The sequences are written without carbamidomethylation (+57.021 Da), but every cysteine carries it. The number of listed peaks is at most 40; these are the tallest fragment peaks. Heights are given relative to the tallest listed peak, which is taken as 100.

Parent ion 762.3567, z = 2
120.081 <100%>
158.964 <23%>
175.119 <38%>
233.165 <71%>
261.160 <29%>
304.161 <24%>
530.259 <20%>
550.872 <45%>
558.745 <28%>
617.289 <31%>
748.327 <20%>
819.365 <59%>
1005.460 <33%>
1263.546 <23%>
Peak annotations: y1 175.119; y2 304.161; y4 530.259; y5 617.289; y6 748.327; y7 819.365; y9 1005.460; y11 1263.546; b2 261.160; a2 233.165; F immonium 120.081
Rank 1: FLEESVAMSPEER
Est. probability: 99%
Also possible: none found
Mods: none; Formula: C65H102N16O24S; Mass error: +1.0 ppm; Share of listed intensity explained: 82%; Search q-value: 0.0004; Protein: Ubiquitin carboxyl-terminal hydrolase isozyme L3 (Uchl3, Q91Y78); Neutral mass: 1522.699 Da

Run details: Sample: Rattus norvegicus. Sample details: method: nanoLC-MS/MS, data-dependent acquisition, label-free. The digesting enzyme was trypsin.